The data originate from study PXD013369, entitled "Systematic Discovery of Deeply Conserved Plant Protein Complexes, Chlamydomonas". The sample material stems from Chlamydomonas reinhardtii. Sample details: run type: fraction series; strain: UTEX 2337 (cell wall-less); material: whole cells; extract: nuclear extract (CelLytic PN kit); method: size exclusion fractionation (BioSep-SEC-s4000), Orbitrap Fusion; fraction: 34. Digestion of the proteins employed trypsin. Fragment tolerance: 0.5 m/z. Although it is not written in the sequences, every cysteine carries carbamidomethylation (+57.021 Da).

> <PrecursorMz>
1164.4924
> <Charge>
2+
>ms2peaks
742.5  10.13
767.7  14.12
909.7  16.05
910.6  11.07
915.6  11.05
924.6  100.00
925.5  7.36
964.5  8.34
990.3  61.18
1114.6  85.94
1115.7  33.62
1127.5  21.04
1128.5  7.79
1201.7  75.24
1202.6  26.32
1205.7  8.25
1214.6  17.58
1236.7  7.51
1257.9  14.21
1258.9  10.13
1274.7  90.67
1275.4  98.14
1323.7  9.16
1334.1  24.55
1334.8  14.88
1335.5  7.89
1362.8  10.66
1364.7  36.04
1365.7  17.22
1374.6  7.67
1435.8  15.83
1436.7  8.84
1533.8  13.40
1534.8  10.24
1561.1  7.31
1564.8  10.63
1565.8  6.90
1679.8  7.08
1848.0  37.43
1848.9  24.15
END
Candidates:
- YWMPADEAYSPSSTGFAEYR (good, 90%)
Theoretical neutral mass: 2326.9841 Da; Cleavages seen: 9 of 19; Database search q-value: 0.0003; Species: Chlamydomonas reinhardtii; Neutral mass: 2326.970 Da
What each peak is: y17^2 924.6, y10 1114.6, y11 1201.7, y18^2 990.3, y17 1848.0, y12 1364.7, y10 M+1 1115.7, y11 M+1 1202.6, y17 M+1 1848.9, b9 1127.5, b10 1214.6, y12 M+1 1365.7, y13 1435.8, y17-H2O^2 915.6, y14 1564.8, y6 742.5, y13 M+1 1436.7, b8 964.5, b9 M+1 1128.5, y15 1679.8, y14 M+1 1565.8